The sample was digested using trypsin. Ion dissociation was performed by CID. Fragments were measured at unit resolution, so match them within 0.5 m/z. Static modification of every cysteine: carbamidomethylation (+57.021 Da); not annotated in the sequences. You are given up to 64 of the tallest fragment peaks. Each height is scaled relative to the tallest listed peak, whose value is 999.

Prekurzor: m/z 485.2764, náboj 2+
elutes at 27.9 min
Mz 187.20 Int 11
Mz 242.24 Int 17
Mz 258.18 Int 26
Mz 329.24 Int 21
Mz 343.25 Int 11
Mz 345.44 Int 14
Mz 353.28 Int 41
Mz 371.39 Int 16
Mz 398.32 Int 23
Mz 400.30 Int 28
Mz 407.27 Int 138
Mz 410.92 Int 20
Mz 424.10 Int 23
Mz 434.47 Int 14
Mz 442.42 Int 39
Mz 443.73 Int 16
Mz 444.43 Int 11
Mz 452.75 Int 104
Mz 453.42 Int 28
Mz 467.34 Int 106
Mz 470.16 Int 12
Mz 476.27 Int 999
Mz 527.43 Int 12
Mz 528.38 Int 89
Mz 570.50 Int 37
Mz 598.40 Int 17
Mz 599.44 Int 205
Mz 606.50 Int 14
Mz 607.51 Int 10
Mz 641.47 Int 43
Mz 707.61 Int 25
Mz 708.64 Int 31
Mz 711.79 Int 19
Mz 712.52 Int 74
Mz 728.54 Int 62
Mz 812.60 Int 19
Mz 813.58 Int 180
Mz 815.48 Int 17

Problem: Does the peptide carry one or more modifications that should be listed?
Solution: Yes, it is modified: a heavy SILAC label on K10.

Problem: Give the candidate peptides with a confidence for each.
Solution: GVTLAQASSK(+8) (0.99)

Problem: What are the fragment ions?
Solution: y2 (242.24); y3 (329.24); y4 (400.30); y5 (528.38); y6 (599.44); y7 (712.52); y8 (813.58); y8^2+ (407.27); b3 (258.18); b5 (442.42); b6 (570.50); b7 (641.47); b8 (728.54); b9 (815.48); y8-H2O^2+ (398.32); b4-H2O (353.28); p-H2O^2+ (476.27)

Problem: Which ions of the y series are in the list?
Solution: y2, y3, y4, y5, y6, y7 and y8.

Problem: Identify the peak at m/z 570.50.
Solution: m/z 570.50: b6, the first 6 residues (GVTLAQ), charge 1+.

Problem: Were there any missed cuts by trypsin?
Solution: No, none.

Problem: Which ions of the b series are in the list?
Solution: b3, b5, b6, b7, b8 and b9.